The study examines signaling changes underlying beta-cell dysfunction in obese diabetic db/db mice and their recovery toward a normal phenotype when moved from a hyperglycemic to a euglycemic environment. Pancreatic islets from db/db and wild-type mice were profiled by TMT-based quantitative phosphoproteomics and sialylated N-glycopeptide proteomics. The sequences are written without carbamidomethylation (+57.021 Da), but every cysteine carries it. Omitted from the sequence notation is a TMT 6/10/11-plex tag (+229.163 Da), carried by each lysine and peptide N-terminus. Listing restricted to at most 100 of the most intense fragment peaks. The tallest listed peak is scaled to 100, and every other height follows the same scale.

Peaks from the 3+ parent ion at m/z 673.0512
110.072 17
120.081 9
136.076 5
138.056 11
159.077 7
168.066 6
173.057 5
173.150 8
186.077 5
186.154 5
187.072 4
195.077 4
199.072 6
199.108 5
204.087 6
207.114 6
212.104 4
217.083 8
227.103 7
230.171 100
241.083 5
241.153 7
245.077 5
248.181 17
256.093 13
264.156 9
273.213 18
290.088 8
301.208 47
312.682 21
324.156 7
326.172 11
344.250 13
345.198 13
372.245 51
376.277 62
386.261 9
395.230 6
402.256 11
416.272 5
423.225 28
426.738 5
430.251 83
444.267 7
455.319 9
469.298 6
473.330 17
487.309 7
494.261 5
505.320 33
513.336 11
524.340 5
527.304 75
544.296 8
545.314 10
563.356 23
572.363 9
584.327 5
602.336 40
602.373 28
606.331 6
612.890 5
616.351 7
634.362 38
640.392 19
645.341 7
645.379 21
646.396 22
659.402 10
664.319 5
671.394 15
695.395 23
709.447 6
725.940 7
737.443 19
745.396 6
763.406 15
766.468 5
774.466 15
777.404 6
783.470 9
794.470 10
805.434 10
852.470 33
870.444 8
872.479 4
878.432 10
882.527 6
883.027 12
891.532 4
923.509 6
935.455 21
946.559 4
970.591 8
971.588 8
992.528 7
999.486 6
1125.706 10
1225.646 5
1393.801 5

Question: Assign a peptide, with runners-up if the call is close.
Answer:
  AAPPEVPKS[Phospho]PEK 0.99

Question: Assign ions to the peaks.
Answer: 230.171 = tag ion; 376.277 = y1; 372.245 = b2; 301.208 = b1; 505.320 = y2; 423.225 = internal PPEV; 602.373 = y3; 563.356 = y6-H3PO4 2+; 695.395 = b5; 640.392 = precursor-H3PO4 3+; 273.213 = a1; 671.394 = y4-H3PO4; 774.466 = y10-H3PO4 2+; 344.250 = a2; 326.172 = internal PEV; 1125.706 = y6-H3PO4; 659.402 = b9-H3PO4 2+; 794.470 = b6; 324.156 = internal PPE; 725.940 = y9-H3PO4 2+; 487.309 = y2-H2O; 469.298 = b3; 766.468 = a6; 612.890 = y7-H3PO4 2+

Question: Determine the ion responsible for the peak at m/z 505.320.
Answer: The peak at m/z 505.320 is the ion y2, which here means the last 2 residues (EK), charge 1+.